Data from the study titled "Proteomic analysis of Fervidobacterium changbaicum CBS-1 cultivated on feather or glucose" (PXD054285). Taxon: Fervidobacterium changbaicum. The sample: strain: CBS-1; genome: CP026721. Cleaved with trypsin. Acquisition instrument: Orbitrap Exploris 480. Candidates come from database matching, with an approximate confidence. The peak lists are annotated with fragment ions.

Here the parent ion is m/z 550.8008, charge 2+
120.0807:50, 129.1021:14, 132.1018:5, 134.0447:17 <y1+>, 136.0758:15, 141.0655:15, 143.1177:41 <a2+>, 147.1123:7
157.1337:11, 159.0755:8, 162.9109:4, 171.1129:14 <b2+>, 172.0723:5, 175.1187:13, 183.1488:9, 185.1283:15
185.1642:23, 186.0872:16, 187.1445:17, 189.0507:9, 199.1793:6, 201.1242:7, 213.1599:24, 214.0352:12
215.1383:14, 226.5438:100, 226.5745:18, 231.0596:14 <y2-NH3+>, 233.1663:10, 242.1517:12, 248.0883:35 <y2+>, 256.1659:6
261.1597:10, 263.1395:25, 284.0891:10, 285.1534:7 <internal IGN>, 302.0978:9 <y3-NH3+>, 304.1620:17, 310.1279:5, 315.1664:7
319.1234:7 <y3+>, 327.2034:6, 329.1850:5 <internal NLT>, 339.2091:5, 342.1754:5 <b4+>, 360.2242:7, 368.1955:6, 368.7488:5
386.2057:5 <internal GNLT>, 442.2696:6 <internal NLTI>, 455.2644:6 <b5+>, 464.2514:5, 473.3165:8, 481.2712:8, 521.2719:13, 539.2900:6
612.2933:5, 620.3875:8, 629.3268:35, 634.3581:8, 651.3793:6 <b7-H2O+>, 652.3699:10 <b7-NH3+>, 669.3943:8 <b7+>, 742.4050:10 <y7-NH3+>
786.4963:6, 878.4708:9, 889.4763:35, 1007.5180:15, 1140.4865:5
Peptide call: GIGNLTIIAND 0.99
PTMs: none
Intensity explained: 22%
Backbone bonds with an ion: 7 of 10
Protein match: Acetate CoA-transferase subunit alpha (CBS1_00055, A0ABX5QPI7)
Species: Fervidobacterium changbaicum
Peptide ends: one end was not made by the enzyme